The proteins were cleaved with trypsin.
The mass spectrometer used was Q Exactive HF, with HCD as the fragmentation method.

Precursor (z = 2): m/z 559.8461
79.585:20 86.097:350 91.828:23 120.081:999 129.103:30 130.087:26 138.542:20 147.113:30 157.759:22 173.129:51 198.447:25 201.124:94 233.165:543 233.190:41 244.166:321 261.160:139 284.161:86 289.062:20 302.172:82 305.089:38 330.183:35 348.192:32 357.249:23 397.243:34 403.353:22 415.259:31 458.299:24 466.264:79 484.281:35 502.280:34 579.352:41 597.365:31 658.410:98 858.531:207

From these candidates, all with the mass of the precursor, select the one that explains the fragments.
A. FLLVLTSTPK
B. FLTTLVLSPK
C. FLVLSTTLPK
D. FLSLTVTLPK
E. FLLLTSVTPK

Answer: D (FLSLTVTLPK).

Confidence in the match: 99%
Peak labels:
86.097 → immonium L/I
120.081 → immonium F
129.103 → y1-18
130.087 → y1-17
147.113 → y1
173.129 → int. LS-28
201.124 → int. LS
233.165 → a2
244.166 → y2
261.160 → b2
284.161 → int. SLT-18
302.172 → int. SLT
330.183 → b3-18
348.192 → b3
357.249 → y3
415.259 → int. LSLT
458.299 → y4
658.410 → y6
858.531 → y8